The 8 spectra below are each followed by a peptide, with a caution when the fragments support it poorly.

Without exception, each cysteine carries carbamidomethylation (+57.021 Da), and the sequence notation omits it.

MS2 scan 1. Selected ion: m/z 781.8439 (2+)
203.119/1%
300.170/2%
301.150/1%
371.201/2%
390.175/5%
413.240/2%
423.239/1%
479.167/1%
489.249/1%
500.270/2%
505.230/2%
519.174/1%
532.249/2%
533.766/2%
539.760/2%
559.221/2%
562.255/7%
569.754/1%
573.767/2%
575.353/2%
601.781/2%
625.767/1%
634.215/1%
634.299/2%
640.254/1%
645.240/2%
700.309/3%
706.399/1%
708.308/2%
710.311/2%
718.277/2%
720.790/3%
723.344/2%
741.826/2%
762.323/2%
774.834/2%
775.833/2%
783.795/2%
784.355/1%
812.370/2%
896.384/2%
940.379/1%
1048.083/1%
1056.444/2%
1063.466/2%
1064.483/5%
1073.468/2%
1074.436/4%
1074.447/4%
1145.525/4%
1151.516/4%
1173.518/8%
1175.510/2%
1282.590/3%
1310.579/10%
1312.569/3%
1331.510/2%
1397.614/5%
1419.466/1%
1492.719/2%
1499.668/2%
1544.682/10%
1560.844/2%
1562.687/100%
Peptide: RVDQCSCPAVHSF 65%
Peak annotations:
* 1562.687 = p
* 1310.579 = b11
* 1173.518 = b10
* 390.175 = y3
* 1397.614 = b12
* 1074.447 = b9
* 1145.525 = a10
* 1282.590 = a11
* 371.201 = b3
* 1056.444 = b9-H2O
* 489.249 = y4

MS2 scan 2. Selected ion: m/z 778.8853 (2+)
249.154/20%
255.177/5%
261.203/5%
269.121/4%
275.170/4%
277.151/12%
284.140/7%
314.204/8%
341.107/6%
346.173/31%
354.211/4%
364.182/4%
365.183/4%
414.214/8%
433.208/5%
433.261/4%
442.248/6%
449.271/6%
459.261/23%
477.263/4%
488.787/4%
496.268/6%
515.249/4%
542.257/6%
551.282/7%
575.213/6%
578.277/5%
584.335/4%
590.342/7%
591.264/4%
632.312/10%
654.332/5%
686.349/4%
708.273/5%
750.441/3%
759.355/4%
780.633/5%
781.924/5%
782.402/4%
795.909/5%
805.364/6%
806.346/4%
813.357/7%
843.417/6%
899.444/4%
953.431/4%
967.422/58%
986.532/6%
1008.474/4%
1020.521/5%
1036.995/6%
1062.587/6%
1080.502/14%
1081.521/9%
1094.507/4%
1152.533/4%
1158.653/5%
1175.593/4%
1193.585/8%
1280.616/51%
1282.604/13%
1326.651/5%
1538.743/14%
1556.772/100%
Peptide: YISLIYTNYEAGK plus a sodium ion in place of a proton (+21.982 Da), site not determined 40%
Peak annotations:
* 1556.772 = p
* 967.422 = y8
* 1280.616 = y11
* 346.173 = b3-H2O
* 459.261 = b4-H2O
* 1080.502 = y9
* 1282.604 = b10
* 277.151 = b2
* 1193.585 = y10
* 1175.593 = y10-H2O
* 275.170 = y3
* 477.263 = b4
* 364.182 = b3

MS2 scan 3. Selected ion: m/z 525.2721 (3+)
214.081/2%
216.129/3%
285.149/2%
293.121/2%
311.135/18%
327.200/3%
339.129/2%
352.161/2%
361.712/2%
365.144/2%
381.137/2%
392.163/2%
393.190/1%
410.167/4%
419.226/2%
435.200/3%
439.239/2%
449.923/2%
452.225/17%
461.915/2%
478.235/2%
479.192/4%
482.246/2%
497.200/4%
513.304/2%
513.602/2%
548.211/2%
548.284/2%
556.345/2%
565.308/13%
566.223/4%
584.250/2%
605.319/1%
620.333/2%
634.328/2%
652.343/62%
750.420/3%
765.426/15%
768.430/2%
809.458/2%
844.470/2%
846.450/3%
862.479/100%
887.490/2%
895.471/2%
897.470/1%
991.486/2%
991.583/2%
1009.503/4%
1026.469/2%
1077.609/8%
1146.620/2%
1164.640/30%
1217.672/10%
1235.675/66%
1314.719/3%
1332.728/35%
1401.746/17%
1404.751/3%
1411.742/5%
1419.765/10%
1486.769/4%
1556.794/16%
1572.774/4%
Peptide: GD(-18.01)SPASSKPISINYR 65%; else GDS(-18.01)PASSKPISINYR 15%
Same sequence; the site is what is uncertain.
Peak annotations (first sequence):
* 862.479 = y7
* 1235.675 = y11
* 652.343 = y5
* 1332.728 = y12
* 1164.640 = y10
* 311.135 = a4
* 452.225 = y3
* 1401.746 = y13-H2O
* 765.426 = y6
* 565.308 = y4
* 1217.672 = y11-H2O
* 1419.765 = y13
* 1077.609 = y9
* 410.167 = b5
* 497.200 = b6
* 566.223 = b7-H2O
* 479.192 = b6-H2O
* 1009.503 = b11
* 435.200 = y3-NH3
* 1314.719 = y12-H2O
* 1146.620 = y10-H2O
* 339.129 = b4
* 634.328 = y5-H2O
* 214.081 = a3
* 991.486 = b11-H2O
* 844.470 = y7-H2O
* 548.284 = y4-NH3

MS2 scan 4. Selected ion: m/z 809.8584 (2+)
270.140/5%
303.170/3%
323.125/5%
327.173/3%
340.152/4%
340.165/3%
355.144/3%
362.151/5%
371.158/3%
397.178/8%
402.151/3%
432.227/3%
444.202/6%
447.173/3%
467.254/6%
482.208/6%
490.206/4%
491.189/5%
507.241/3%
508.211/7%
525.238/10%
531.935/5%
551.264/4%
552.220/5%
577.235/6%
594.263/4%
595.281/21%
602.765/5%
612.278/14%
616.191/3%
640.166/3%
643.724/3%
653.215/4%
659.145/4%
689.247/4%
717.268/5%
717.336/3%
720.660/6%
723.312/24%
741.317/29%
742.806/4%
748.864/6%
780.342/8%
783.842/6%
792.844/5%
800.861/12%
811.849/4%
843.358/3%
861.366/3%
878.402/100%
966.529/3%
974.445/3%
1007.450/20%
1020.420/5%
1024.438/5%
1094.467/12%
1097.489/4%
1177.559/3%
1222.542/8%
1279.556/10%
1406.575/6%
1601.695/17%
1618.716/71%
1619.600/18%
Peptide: (+26.02)-QGQGQSEPGEYEQR 90%
Error: +0.2 ppm
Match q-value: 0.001
Peak annotations:
* 878.402 = y7
* 1618.716 = p
* 741.317 = b7
* 723.312 = b7-H2O
* 595.281 = y4
* 1007.450 = y8
* 612.278 = b6
* 800.861 = p-H2O^2
* 1094.467 = y9
* 525.238 = b5
* 1279.556 = y11
* 1222.542 = y10
* 397.178 = b4
* 508.211 = b5-NH3
* 602.765 = y10-H2O^2
* 1024.438 = b10
* 594.263 = b6-H2O
* 432.227 = y3
* 340.165 = b3
* 507.241 = b5-H2O
* 371.158 = SEPG internal
* 861.366 = y7-NH3

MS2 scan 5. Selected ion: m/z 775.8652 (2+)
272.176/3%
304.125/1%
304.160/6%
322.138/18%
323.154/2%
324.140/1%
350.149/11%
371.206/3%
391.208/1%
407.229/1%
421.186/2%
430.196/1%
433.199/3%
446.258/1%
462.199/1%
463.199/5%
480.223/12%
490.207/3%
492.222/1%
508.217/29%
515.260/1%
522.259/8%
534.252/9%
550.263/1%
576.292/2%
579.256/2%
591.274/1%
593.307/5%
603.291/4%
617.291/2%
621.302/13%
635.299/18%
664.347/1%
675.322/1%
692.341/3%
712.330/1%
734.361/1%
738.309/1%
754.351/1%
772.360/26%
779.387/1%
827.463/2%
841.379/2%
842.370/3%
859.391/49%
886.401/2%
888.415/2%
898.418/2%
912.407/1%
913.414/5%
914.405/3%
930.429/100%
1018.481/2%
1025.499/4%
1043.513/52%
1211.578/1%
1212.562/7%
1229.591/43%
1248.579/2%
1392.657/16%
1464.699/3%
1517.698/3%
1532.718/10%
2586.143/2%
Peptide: SAYWIASHTTEER 99%
Error: -0.2 ppm
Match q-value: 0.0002
Peak annotations:
* 930.429 = y8
* 1043.513 = y9
* 859.391 = y7
* 1229.591 = y10
* 508.217 = b4
* 772.360 = y6
* 322.138 = b3
* 635.299 = y5
* 1392.657 = y11
* 621.302 = b5
* 480.223 = a4
* 350.149 = YW internal
* 534.252 = y4
* 522.259 = y9^2
* 1212.562 = y10-NH3
* 304.160 = y2
* 593.307 = a5
* 603.291 = b5-H2O
* 1025.499 = y9-H2O
* 692.341 = b6
* 490.207 = b4-H2O
* 371.206 = WIA internal
* 433.199 = y3
* 842.370 = y7-NH3
* 421.186 = AYW internal
* 898.418 = b8-H2O
* 617.291 = y5-H2O
* 841.379 = y7-H2O
* 754.351 = y6-H2O
* 1211.578 = y10-H2O
* 912.407 = y8-H2O
* 664.347 = a6
* 430.196 = y7^2
* 304.125 = b3-H2O

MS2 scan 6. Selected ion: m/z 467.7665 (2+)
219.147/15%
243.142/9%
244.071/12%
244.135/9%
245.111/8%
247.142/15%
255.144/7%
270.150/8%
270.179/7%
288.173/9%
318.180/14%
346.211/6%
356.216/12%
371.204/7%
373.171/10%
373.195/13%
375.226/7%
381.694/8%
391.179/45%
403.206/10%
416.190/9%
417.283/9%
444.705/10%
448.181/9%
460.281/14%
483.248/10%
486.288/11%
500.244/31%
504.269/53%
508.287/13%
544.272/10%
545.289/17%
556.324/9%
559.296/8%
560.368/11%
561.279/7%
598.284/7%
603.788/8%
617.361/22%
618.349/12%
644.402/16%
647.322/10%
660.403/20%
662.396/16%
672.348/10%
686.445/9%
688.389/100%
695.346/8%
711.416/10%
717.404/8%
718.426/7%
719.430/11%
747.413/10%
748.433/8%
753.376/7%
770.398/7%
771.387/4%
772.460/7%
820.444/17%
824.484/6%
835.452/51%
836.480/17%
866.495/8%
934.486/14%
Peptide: VFAILEN(+0.98)K 95%
Error: +1.4 ppm
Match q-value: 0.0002
Peak annotations:
* 688.389 = y6
* 504.269 = y4
* 835.452 = y7
* 391.179 = y3
* 617.361 = y5
* 219.147 = a2
* 247.142 = b2
* 318.180 = b3
* 356.216 = ILE internal
* 373.171 = y3-H2O
* 245.111 = y2-NH3
* 770.398 = b7-H2O
* 771.387 = b7-NH3

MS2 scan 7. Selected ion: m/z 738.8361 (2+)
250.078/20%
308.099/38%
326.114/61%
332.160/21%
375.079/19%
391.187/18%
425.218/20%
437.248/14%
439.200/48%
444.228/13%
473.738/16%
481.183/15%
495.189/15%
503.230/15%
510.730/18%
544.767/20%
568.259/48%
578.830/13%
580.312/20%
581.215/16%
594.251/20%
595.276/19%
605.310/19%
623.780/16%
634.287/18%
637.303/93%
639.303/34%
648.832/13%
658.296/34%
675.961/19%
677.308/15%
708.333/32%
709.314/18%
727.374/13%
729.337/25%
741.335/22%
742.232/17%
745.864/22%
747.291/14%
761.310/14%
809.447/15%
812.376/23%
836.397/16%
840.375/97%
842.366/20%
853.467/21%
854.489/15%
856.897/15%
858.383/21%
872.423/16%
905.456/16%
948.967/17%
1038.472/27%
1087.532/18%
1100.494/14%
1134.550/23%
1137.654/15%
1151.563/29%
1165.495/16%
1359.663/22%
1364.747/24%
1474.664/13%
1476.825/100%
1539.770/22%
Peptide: FLYGCQAPTICF 75%
Peak annotations:
* 840.375 = b7
* 637.303 = y5
* 326.114 = y2
* 439.200 = y3
* 708.333 = y6
* 1151.563 = b10
* 1038.472 = b9
* 1134.550 = b10-NH3
* 812.376 = a7
* 836.397 = y7

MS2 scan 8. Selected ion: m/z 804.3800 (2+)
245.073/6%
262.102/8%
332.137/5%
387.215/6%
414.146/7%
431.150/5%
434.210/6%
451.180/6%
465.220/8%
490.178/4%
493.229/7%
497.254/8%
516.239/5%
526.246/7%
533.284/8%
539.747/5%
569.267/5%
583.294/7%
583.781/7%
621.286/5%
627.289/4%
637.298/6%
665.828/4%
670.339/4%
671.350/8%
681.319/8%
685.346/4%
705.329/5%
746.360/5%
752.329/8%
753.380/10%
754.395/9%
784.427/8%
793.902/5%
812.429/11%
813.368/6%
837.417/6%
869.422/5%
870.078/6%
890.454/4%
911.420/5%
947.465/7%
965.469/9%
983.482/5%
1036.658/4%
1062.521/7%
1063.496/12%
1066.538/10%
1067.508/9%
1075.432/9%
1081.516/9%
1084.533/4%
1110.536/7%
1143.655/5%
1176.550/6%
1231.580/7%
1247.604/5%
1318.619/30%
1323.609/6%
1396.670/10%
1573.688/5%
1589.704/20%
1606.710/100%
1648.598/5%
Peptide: VANPSGNLTETYVQD 85%
Error: -1.3 ppm
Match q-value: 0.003
Peak annotations:
* 753.380 = b8
* 1067.508 = b11-NH3
* 965.469 = b10-H2O
* 262.102 = y2
* 245.073 = y2-NH3
* 1323.609 = y12
* 837.417 = b9-NH3
* 1247.604 = b12
* 983.482 = b10
* 1084.533 = b11

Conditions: The sample derives from Homo sapiens. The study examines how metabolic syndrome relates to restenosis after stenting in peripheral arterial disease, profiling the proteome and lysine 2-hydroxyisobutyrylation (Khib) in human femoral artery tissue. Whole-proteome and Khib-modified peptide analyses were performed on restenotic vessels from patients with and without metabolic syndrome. Proteins were digested with trypsin. Measured on timsTOF Pro. The software merged each recognised isotope cluster into one peak at charge 1.